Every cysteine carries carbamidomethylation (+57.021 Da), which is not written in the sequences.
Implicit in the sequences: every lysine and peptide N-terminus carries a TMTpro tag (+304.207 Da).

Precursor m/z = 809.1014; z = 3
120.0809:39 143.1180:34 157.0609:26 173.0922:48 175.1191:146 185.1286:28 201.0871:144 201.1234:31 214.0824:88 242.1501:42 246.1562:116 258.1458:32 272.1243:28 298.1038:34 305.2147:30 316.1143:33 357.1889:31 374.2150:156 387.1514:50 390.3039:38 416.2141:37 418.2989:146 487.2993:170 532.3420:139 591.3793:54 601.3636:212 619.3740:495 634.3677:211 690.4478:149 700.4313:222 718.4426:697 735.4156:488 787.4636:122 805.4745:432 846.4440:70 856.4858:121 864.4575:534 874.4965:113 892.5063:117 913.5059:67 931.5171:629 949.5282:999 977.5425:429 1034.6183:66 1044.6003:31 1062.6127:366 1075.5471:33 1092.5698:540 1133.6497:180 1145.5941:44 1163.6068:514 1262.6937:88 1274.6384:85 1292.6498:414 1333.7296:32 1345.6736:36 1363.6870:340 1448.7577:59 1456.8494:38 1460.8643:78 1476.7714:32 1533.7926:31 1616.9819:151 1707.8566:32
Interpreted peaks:
ion	m/z
b(7)	949.5282
b(4)	718.4426
b(7)-H2O	931.5171
y(9)	1092.5698
y(7)	864.4575
y(10)	1163.6068
b(3)	619.3740
y(6)	735.4156
b(5)	805.4745
y(8)	977.5425
y(11)	1292.6498
b(8)	1062.6127
y(12)	1363.6870
b(4)-H2O	700.4313
b(3)-H2O	601.3636
y(5)	634.3677
b(9)	1133.6497
y(4)	487.2993
y(3)	374.2150
a(4)	690.4478
y(1)	175.1191
b(1)	418.2989
AE internal	201.0871
b(2)	532.3420
b(5)-H2O	787.4636
b(6)	892.5063
y(2)	246.1562
b(6)-H2O	874.4965
b(10)	1262.6937
y(11)-H2O	1274.6384
y(7)-H2O	846.4440
a(8)	1034.6183
b(12)	1448.7577
a(3)	591.3793
AEAD internal	387.1514
AE-CO internal	173.0922
y(10)-H2O	1145.5941
LQ internal	242.1501
immonium F	120.0809
a(1)	390.3039
y(12)-H2O	1345.6736
EAD-H2O internal	298.1038
y(9)-NH3	1075.5471
EAD internal	316.1143
b(11)	1333.7296
SGL internal	258.1458
y(13)	1476.7714
y(16)	1707.8566
y(3)-NH3	357.1889
b(8)-H2O	1044.6003
y(14)	1533.7926
whole tag	305.2147
LA internal	185.1286
AEA internal	272.1243
Candidates, best first: {"INSVSSGLAEADLETFLQAR": "very high, 99%"}
Elemental formula: C99[13C]7H174N26[15N]2O36 | Calculated mass: 2424.2821 Da | Error: +0.1 ppm | Share of listed intensity explained: 94% | Bonds covered: 19 of 19 | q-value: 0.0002 | Protein match: Citramalyl-CoA lyase, mitochondrial (Clybl, Q5I0K3) | Location: 106-125 | Precursor neutral mass: 2424.282 Da

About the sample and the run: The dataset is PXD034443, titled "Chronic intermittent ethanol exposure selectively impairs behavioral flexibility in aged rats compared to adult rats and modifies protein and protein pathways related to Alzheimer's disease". Organism of origin: Rattus norvegicus. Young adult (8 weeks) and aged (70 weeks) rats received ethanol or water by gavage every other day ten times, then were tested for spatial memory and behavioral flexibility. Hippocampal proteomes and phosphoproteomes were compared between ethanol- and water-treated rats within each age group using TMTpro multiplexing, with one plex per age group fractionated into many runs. Conditions of this sample: material: hippocampus; time: young adult (8 weeks old at start); tmt mix: ethanol gavage and water gavage rats; fraction: 2. Enzyme: trypsin. Instrument | Q Exactive HF.